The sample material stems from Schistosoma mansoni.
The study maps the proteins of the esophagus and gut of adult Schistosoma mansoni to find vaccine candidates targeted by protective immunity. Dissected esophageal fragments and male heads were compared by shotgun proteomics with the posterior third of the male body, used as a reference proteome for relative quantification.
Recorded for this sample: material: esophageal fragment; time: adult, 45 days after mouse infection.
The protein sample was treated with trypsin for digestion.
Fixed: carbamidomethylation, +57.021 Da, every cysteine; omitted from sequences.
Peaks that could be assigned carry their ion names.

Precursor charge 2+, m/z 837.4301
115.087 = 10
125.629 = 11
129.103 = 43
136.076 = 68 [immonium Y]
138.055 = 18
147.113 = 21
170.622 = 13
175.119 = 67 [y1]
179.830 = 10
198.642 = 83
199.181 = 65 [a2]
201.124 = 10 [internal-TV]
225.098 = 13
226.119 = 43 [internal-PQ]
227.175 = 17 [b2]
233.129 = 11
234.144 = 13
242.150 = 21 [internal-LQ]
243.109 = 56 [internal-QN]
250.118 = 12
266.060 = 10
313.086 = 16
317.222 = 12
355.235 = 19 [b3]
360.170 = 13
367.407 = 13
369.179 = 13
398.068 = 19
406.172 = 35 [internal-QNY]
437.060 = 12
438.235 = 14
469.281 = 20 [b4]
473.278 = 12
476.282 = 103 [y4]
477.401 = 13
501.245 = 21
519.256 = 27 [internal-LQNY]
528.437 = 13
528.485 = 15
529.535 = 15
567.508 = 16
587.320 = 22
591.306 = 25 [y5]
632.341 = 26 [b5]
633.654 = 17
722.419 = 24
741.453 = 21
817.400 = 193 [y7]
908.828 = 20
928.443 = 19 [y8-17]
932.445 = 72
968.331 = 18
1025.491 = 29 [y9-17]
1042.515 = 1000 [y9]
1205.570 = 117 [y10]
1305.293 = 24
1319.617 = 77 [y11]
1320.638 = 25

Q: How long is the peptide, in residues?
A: The peptide has 14 residues.

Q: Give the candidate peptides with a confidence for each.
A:
* LLQNYPQPEDTTVR | 99%

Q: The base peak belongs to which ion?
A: At m/z 1042.515: y9, corresponding to the last 9 residues (PQPEDTTVR), charge 1+.

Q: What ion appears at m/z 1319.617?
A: m/z 1319.617 is y11: the last 11 residues (NYPQPEDTTVR), charge 1+.